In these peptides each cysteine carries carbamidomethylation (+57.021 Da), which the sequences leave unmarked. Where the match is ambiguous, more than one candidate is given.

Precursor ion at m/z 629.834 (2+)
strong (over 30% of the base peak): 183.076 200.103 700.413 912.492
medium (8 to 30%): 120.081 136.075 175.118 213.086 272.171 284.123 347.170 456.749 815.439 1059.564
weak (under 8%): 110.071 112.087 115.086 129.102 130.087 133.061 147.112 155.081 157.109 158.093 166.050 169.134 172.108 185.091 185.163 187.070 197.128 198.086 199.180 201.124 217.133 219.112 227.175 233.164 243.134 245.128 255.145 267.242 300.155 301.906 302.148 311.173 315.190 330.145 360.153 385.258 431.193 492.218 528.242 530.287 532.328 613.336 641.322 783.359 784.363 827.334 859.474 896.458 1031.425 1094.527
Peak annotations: 175.118 = y1 | 272.171 = y2 | 385.258 = y3 | 532.328 = y4 | 315.190 = y5^2 | 700.413 = y6 | 815.439 = y7 | 912.492 = y8 | 456.749 = y8^2 | 1059.564 = y9 | 530.287 = y9^2 | 200.103 = b2 | 347.170 = b3 | 157.109 = y1-H2O | 158.093 = y1-NH3 | 255.145 = y2-NH3 | 183.076 = b2-NH3 | 330.145 = b3-NH3 | 172.108 = a2 | 185.091 = internal PD-CO | 187.070 = internal DA | 213.086 = internal PD | 217.133 = internal FP-CO | 245.128 = internal FP | 284.123 = internal PDA | 360.153 = internal FPD | 431.193 = internal FPDA | 528.242 = internal PDAPF | 112.087 = immonium R-NH3 | 120.081 = immonium F
Best match: AQFPDAPFIPR (confident)
Calculated monoisotopic mass: 1257.6506 Da
Bonds covered: 9 of 10
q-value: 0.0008
Order not shown by the fragments: A1-Q2

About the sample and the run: Protease: trypsin. Instrument = Q Exactive; fragmentation = HCD.